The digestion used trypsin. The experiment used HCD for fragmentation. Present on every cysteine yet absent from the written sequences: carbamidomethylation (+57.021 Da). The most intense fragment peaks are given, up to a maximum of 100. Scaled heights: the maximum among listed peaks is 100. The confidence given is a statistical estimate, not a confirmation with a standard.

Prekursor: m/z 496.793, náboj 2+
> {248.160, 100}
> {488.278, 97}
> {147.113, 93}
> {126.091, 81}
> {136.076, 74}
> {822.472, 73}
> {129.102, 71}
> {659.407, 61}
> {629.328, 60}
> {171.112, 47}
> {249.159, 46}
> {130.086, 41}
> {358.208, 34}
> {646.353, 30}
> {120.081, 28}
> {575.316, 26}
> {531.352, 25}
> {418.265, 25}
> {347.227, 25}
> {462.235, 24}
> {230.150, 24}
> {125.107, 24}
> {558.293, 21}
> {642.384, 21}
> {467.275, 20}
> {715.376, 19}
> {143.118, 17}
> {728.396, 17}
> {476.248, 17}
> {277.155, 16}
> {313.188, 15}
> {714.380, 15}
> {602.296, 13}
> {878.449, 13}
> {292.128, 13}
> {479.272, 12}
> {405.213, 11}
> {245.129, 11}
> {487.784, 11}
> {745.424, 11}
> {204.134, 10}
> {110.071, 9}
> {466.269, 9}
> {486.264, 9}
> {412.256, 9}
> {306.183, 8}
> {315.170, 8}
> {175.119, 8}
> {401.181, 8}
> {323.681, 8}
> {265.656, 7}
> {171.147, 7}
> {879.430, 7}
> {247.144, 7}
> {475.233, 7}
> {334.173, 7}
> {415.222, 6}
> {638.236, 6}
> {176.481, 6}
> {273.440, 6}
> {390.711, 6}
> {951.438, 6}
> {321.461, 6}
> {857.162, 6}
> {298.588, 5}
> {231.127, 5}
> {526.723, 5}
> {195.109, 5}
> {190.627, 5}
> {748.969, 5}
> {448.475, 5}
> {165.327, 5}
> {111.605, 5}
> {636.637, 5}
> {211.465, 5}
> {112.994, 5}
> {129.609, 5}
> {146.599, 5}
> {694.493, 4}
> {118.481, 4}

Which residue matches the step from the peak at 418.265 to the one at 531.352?
A difference of 113.087 is observed; it matches leucine or isoleucine (L/I), residue mass 113.084.

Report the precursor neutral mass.
991.571 Da, which is the difference m/z − 1.00728 multiplied by 2.

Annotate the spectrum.
| m/z | ion |
|---|---|
| 129.102 | y1-H2O |
| 130.086 | y1-NH3 |
| 136.076 | imm Y |
| 143.118 | a1 |
| 147.113 | y1 |
| 171.112 | b1 |
| 230.150 | y2-H2O |
| 248.160 | y2 |
| 292.128 | internal YQ |
| 306.183 | a2 |
| 313.188 | internal QIA |
| 315.170 | b5-NH3++ |
| 323.681 | b5++ |
| 334.173 | b2 |
| 347.227 | y3 |
| 405.213 | internal YQI |
| 412.256 | internal QIAV |
| 415.222 | b7-NH3++ |
| 418.265 | y4 |
| 462.235 | b3 |
| 476.248 | internal YQIA |
| 487.784 | precursor-H2O++ |
| 488.278 | precursor-NH3++ |
| 531.352 | y5 |
| 558.293 | b4-NH3 |
| 575.316 | b4 |
| 629.328 | b5-NH3 |
| 642.384 | y6-NH3 |
| 646.353 | b5 |
| 659.407 | y6 |
| 728.396 | b6-NH3 |
| 745.424 | b6 |
| 822.472 | y7 |

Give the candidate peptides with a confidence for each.
(ac)-KYQIAVTK
Estimated confidence: fairly high
Other possibilities: (ac)-KYQLAVTK - very low
Mass alone cannot separate the I and L versions.

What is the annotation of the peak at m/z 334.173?
m/z 334.173 corresponds to b2, i.e. the first 2 residues (KY), charge 1+.

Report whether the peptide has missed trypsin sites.
The peptide has 1, after K1.